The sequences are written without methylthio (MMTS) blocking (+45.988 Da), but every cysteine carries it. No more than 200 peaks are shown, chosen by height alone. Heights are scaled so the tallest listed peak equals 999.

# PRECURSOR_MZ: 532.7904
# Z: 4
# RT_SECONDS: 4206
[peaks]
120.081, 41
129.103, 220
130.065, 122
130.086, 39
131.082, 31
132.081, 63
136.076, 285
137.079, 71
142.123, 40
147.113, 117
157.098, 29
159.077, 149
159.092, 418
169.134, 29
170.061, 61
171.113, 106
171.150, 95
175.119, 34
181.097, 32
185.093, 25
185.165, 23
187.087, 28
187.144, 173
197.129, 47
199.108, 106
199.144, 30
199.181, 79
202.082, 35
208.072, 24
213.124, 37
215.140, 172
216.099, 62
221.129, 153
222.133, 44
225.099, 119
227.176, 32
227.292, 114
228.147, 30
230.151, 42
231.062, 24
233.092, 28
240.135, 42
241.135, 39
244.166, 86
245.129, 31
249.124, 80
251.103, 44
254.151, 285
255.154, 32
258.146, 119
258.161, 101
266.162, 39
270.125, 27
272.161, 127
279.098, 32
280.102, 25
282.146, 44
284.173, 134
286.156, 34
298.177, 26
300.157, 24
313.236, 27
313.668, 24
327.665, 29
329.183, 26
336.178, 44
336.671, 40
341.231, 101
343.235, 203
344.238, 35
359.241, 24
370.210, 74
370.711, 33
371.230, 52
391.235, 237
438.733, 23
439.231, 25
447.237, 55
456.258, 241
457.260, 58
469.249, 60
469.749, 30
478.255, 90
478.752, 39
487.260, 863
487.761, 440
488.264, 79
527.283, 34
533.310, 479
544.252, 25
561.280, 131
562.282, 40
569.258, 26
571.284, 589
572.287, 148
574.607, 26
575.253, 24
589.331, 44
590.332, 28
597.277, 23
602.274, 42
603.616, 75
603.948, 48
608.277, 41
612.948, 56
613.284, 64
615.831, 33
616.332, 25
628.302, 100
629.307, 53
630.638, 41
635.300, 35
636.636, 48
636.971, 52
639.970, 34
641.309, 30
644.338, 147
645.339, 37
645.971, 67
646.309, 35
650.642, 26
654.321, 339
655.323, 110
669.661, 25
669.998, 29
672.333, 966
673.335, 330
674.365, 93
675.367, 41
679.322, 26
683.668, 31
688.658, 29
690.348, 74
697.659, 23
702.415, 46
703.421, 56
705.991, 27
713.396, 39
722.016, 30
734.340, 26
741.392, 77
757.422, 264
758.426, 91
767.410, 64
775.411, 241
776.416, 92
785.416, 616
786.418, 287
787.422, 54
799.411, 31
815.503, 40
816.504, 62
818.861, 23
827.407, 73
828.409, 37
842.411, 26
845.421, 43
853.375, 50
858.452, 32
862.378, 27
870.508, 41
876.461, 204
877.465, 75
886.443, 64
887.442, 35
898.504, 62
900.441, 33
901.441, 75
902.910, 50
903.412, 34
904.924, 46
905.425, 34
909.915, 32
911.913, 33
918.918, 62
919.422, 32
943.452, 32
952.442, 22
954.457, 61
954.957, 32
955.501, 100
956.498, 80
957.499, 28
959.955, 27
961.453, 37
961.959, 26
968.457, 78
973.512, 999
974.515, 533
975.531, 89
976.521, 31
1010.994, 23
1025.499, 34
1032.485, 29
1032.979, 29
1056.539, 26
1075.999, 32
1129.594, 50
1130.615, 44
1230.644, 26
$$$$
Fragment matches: 147.113: y1+ +K; 284.173: y2+ +H; 447.237: y3+ +Y; 561.280: y4+ +N; 674.365: y5+ +I; 775.411: y6+ +T; 876.461: y7+ +T; 438.733: y7++; 973.512: y8+ +P; 487.260: y8++; 1129.594: y10+ +GV; 1230.644: y11+ +T; 615.831: y11++; 228.147: b2+ +RA; 341.231: b3+ +L; 456.258: b4+ +N[Deamidated]; 571.284: b5+ +D; 672.333: b6+ +T; 336.671: b6++; 785.416: b7+ +I; 898.504: b8+ +I; 129.103: y1-H2O+; 130.086: y1-NH3+; 266.162: y2-H2O+; 544.252: y4-NH3+; 858.452: y7-H2O+; 955.501: y8-H2O+; 478.255: y8-H2O++; 439.231: b4-NH3+; 654.321: b6-H2O+; 327.665: b6-H2O++; 767.410: b7-H2O+; 313.236: a3+; 644.338: a6+; 757.422: a7+; 870.508: a8+; 131.082: int(TG-CO); 157.098: int(GV); 159.077: int(TG); 169.134: int(VP-CO); 171.113: int(PT-CO); 181.097: int(PT-H2O); 187.144: int(TI-CO); 197.129: int(VP); 199.108: int(PT); 199.181: int(II-CO); 215.140: int(TI); 227.176: int(II); 231.062: int(N[Deamidated]D); 240.135: int(TGV-H2O); 254.151: int(GVP); 258.146: int(TGV); 272.161: int(ITG); 298.177: int(VPT); 300.157: int(ALN[Deamidated]); 329.183: int(TIN); 371.230: int(ITGV); 527.283: int(PTTIN); 690.348: int(PTTINY); 136.076: Imm-Y; 137.079: Imm-Y isotope; 255.154: int(GVP) isotope; 457.260: b4+ isotope; 478.752: y8-H2O++ isotope; 487.761: y8++ isotope; 488.264: y8++ 2nd isotope; 562.282: y4+ isotope; 572.287: b5+ isotope; 616.332: y11++ isotope; 645.339: a6+ isotope; 655.323: b6-H2O+ isotope; 673.335: b6+ isotope; 675.367: y5+ isotope; 758.426: a7+ isotope; 776.416: y6+ isotope; 786.418: b7+ isotope; 787.422: b7+ 2nd isotope; 877.465: y7+ isotope; 956.498: y8-H2O+ isotope; 957.499: y8-H2O+ 2nd isotope; 974.515: y8+ isotope
Matches: {"RALN[Deamidated]DTIITGVPTTINYHK": "99%"}
Modified residues: deamidation on N4; Chemical formula: C94H154N26O30; Error: +0.0 ppm; Bonds covered: 16 of 18; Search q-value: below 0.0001; Neutral mass: 2127.132 Da; Stretches of unproven order: R1-A2, G10-V11

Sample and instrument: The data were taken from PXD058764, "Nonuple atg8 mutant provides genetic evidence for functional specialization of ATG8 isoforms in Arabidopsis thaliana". Sampled organism(s): Arabidopsis thaliana. Sample details: strain: Col-0; material: seedlings, 7-day-old; extract: streptavidin pull-down of biotinylated proteins, on-bead trypsin digest. The protein sample was treated with trypsin for digestion. How were the spectra acquired? On Orbitrap Exploris 480, using HCD.